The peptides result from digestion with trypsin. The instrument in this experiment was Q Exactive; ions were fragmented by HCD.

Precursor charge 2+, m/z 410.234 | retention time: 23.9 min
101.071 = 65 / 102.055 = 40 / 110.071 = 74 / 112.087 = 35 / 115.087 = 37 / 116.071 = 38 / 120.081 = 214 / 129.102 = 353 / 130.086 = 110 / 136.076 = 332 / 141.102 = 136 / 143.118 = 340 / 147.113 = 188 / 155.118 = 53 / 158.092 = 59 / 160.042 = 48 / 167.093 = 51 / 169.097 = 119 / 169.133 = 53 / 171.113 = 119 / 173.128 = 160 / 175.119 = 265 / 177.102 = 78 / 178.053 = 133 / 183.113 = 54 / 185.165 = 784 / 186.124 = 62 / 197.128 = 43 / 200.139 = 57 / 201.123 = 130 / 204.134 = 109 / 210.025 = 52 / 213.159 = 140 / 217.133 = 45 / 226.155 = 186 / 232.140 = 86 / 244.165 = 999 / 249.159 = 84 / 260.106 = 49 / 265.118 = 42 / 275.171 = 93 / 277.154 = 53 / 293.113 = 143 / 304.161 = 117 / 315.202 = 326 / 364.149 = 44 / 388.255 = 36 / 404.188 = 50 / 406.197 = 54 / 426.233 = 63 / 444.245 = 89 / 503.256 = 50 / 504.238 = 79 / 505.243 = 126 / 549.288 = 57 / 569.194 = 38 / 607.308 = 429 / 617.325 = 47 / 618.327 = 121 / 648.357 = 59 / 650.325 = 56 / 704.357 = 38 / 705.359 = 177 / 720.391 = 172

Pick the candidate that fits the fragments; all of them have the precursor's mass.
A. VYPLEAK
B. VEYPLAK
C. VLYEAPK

Selected: C, VLYEAPK.

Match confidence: 99%
Annotated peaks: {"102.055": "imm(E)", "129.102": "y1-H2O", "130.086": "y1-NH3", "136.076": "imm(Y)", "141.102": "internal-AP-CO", "147.113": "y1", "169.097": "internal-AP", "185.165": "a2", "213.159": "b2", "226.155": "y2-H2O", "244.165": "y2", "249.159": "internal-LY-CO", "265.118": "internal-YE-CO", "277.154": "internal-LY", "293.113": "internal-YE", "304.161": "y5 2+", "315.202": "y3", "364.149": "internal-YEA", "406.197": "internal-LYE", "426.233": "y4-H2O", "444.245": "y4", "607.308": "y5", "720.391": "y6"}